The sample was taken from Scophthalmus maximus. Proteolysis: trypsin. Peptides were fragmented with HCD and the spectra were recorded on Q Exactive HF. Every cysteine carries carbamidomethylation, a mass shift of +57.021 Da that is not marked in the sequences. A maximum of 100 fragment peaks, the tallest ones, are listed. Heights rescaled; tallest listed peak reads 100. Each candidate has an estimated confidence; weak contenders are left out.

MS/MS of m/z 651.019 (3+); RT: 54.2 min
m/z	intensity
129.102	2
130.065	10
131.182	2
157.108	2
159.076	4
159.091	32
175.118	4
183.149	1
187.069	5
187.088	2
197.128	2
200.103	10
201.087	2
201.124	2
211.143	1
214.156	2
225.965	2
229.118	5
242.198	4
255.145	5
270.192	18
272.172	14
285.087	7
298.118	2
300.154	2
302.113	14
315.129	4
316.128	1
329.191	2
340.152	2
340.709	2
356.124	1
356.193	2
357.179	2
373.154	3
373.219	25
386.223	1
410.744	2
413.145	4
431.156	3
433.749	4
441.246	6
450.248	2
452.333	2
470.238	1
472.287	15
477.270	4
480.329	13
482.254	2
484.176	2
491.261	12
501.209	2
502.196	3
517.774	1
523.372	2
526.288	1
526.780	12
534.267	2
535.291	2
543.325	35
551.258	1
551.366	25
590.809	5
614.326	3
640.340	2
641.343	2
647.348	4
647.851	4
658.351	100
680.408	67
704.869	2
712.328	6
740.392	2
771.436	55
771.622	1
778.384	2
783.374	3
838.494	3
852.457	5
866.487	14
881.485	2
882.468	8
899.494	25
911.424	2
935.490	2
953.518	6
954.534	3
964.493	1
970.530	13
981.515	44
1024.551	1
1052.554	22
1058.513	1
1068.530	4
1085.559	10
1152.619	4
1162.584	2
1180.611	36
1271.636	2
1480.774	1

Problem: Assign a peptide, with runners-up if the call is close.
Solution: RIPLAEWDAQIDAVTPR
How sure: 99%

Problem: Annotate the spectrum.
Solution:
- y6, 658.351
- b6, 680.408
- y7, 771.436
- b8, 981.515
- b10, 1180.611
- y5, 543.325
- immonium W, 159.091
- b5, 551.366
- y3, 373.219
- y8, 899.494
- b9, 1052.554
- b2, 270.192
- y4, 472.287
- b7, 866.487
- int WD, 302.113
- y2, 272.172
- b4, 480.329
- y9, 970.530
- b8++, 491.261
- b9++, 526.780
- int AQ, 200.103
- y10, 1085.559
- y8-NH3, 882.468
- int PLAEWD, 712.328
- y8-H2O++, 441.246
- a8, 953.518
- y2-NH3, 255.145
- b10++, 590.809
- int DA, 187.069
- int ID, 229.118
- b7++, 433.749
- y10-NH3, 1068.530
- a10, 1152.619
- b11++ M+1, 647.851
- b11++, 647.348
- int EWD-H2O, 413.145
- int DAQ, 315.129
- a2, 242.198
- y1, 175.118
- int DA-CO, 159.076
- int EWD, 431.156
- int AEWD, 502.196
- a7, 838.494
- a5, 523.372
- int WDAQ, 501.209
- int EW-H2O, 298.118
- int AE, 201.087
- int IDA, 300.154
- y8++, 450.248
- y11, 1271.636
- b6++, 340.709
- y8-H2O, 881.485
- int VT, 201.124
- y1-H2O, 157.108
- b12++, 704.869
- a4, 452.333
- y3-NH3, 356.193
- int QID, 357.179
- b8-H2O++, 482.254
- y6-H2O, 640.340
- b8-NH3, 964.493
- int IP, 211.143
- a9, 1024.551
- b9-H2O++, 517.774
- int EW, 316.128
- y7++, 386.223
- int IP-CO, 183.149

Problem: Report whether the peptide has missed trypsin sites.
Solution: It contains 1, located after R1.

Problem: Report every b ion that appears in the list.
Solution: b2, b4, b5, b6, b7, b8, b9, b10, b11 and b12.

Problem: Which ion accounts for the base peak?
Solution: m/z 658.351 is labelled y6, which refers to the last 6 residues (DAVTPR), charge 1+.

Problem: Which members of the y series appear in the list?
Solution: y1, y2, y3, y4, y5, y6, y7, y8, y9, y10 and y11.